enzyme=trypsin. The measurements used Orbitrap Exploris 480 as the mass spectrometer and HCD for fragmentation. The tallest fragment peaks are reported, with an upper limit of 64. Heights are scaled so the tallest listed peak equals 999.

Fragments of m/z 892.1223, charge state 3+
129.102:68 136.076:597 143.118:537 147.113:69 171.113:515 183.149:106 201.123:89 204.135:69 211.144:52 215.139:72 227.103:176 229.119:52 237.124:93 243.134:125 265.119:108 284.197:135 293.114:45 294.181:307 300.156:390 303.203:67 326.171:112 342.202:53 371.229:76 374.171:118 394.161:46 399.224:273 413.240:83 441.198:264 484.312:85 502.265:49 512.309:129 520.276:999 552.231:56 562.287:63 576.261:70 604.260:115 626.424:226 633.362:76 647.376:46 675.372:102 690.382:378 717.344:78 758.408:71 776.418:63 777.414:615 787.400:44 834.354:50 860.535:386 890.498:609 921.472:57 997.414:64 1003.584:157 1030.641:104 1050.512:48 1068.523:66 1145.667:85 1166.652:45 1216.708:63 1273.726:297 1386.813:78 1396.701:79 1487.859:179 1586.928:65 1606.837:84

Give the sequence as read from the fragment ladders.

In neutral form, the 3+ precursor at m/z 892.1223 has a mass of 2673.345 Da.

Starting from water plus a proton (19.018), the y series reads from the C-terminus:
y1 147.113: +128.095 = K
y2 294.181: +147.068 = F
y4 520.276: +226.095 = a gap, perhaps E + P
y5 633.362: +113.086 = L/I
y6 690.382: +57.020 = G
y7 777.414: +87.032 = S
y8 890.498: +113.084 = L/I
y9 1003.584: +113.086 = L/I
y10 1166.652: +163.068 = Y
y12 1396.701: +230.049 = maybe D + D
y14 1606.837: +210.136 = a gap, perhaps L/I + P
Interval from the last y ion to the full peptide (MH+): 1067.52 = unidentified residues

Series: b; read from: N-terminus; start: a proton (1.007):
b2 171.113: +170.106 = a gap, perhaps A + V, or G + L/I
b3 300.156: +129.043 = E
b4 399.224: +99.068 = V
b5 512.309: +113.085 = L/I
b6 675.372: +163.063 = Y
b7 776.418: +101.046 = T
b9 1068.523: +292.105 = a gap, perhaps E + Y

Partial sequence: [170.106]EVLYT[292.105][210.136][230.049]YLLSGL[226.095]FK. Leu and Ile weigh the same, so both are written L.

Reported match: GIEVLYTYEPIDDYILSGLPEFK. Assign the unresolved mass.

170.106 = GI (calculated 170.106)
292.105 = YE (calculated 292.106)
210.136 = PI (calculated 210.137)
230.049 = DD (calculated 230.054)
226.095 = PE (calculated 226.095)
Peptide mass: 2673.347 Da (calculated).

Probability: 99%
Assignments: 129.102 is y_1-H2O, 136.076 is Imm-Y, 143.118 is a_2, 147.113 is y_1, 171.113 is b_2, 183.149 is internal-PI-CO, 201.123 is internal-LS, 211.144 is internal-PI, 215.139 is internal-IE-CO, 227.103 is internal-EP, 229.119 is internal-EV, 237.124 is internal-YT-CO, 243.134 is internal-IE, 265.119 is internal-YT, 293.114 is internal-YE, 294.181 is y_2, 300.156 is b_3, 326.171 is internal-PID, 342.202 is internal-IEV, 371.229 is a_4, 374.171 is internal-PEF, 394.161 is internal-TYE, 399.224 is b_4, 441.198 is internal-PIDD, 484.312 is a_5, 502.265 is y_4-H2O, 512.309 is b_5, 520.276 is y_4, 604.260 is internal-PIDDY, 633.362 is y_5, 647.376 is a_6, 675.372 is b_6, 690.382 is y_6, 717.344 is internal-PIDDYI, 758.408 is b_7-H2O, 776.418 is b_7, 777.414 is y_7, 890.498 is y_8, 921.472 is b_8-H2O, 1003.584 is y_9, 1050.512 is b_9-H2O, 1068.523 is b_9, 1166.652 is y_10, 1396.701 is y_12, 1606.837 is y_14